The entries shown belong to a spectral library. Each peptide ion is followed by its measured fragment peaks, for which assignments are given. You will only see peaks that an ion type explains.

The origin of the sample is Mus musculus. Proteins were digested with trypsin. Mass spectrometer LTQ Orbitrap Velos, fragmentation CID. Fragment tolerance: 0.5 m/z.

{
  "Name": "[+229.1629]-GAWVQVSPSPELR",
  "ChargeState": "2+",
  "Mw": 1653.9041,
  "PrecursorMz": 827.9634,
  "ms2": [[288.25,33,"y2"],[330.30,15,"a2"],[358.23,39,"b2"],[514.41,14,"y4"],[516.35,26,"a3"],[544.29,80,"b3"],[545.21,13,"b3 isotope"],[615.28,15,"a4"],[643.38,55,"b4"],[644.36,13,"b4 isotope"],[698.42,43,"y6"],[771.41,96,"b5"],[772.35,19,"b5 isotope"],[785.42,100,"y7"],[786.36,23,"y7 isotope"],[819.16,43,"prec-H2O²⁺"],[842.44,11,"a6"],[870.45,88,"b6"],[884.48,42,"y8"],[885.35,11,"y8 isotope"],[939.55,12,"b7-H2O"],[940.48,36,"b7-NH3"],[957.50,99,"b7"],[958.47,11,"b7 isotope"],[994.48,14,"y9-H2O"],[995.50,24,"y9-NH3"],[1012.44,81,"y9"],[1111.57,70,"y10"],[1112.61,16,"y10 isotope"],[1141.55,32,"b9"],[1297.62,62,"y11"],[1367.62,80,"b11"],[1368.69,24,"y12"],[1369.61,13,"y12 isotope"],[1480.71,12,"b12"]]
}
Confidence: 99%

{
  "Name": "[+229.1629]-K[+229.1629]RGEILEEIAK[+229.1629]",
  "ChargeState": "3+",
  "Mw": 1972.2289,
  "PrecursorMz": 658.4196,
  "ms2": [[372.29,9,"b2²⁺"],[376.31,32,"y1"],[447.32,41,"y2"],[465.55,24,"b4²⁺"],[522.07,16,"b5²⁺"],[560.39,30,"y3"],[578.46,28,"b6²⁺ or y8-H2O²⁺"],[643.00,100,"b7²⁺"],[652.61,83,"prec-H2O³⁺"],[689.47,24,"y4"],[707.39,60,"b8²⁺"],[763.88,38,"b9²⁺"],[799.57,32,"b10²⁺"],[818.41,18,"y5"],[931.49,11,"y6"]]
}
Confidence: 99%

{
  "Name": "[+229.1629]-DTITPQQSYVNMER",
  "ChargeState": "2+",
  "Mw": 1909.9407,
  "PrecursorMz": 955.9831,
  "ms2": [[345.15,14,"b1"],[418.30,7,"a2"],[446.21,16,"b2"],[531.36,8,"a3"],[541.37,4,"b3-H2O"],[549.20,4,"y4"],[559.38,21,"b3"],[560.33,4,"b3 isotope"],[642.36,13,"b4-H2O"],[648.32,4,"y5"],[660.37,38,"b4"],[661.38,6,"b4 isotope"],[811.42,5,"y6"],[885.49,7,"b6"],[898.41,10,"y7"],[947.14,20,"prec-H2O²⁺"],[1013.53,6,"b7"],[1026.52,6,"y8"],[1100.61,6,"b8"],[1154.45,4,"y9"],[1234.46,4,"y10-NH3"],[1251.48,100,"y10"],[1252.51,21,"y10 isotope"],[1263.59,4,"b9"],[1334.49,4,"y11-H2O"],[1352.53,37,"y11"],[1353.46,9,"y11 isotope"],[1362.67,10,"b10"],[1465.59,11,"y12"],[1476.71,4,"b11"],[1548.70,3,"y13-H2O"],[1566.66,22,"y13"],[1567.72,3,"y13 isotope"],[1736.78,12,"b13"],[1737.87,3,"b13 isotope"]]
}
Confidence: 99%